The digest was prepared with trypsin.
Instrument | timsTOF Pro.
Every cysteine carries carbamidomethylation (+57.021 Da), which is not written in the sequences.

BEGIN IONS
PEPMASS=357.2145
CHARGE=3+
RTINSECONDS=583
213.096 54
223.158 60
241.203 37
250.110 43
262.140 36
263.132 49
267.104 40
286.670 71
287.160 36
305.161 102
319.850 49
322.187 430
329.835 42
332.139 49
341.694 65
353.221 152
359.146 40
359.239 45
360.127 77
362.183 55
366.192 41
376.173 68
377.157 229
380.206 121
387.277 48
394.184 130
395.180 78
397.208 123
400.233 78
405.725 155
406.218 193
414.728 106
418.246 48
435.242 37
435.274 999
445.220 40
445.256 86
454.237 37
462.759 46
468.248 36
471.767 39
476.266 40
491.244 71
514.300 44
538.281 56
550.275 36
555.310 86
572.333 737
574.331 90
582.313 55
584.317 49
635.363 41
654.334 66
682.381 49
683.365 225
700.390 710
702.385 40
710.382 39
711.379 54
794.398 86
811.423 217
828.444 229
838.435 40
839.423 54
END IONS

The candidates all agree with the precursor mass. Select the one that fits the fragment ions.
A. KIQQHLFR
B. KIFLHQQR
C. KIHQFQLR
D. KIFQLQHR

Final answer: A, KIQQHLFR. The counts of b and y ions that match are 8 for A, 2 for B, 2 for C and 2 for D.

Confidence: 99%
Fragment annotation:
mz,ion
435.274,y3+
572.333,y4+
700.390,y5+
322.187,y2+
828.444,y6+
683.365,y5-NH3+
811.423,y6-NH3+
406.218,y6-NH3++
353.221,b3-NH3+
394.184,int QQH
414.728,y6++
305.161,y2-NH3+
555.310,y4-NH3+
286.670,y4++
418.246,y3-NH3+
462.759,y7-NH3++
635.363,b5+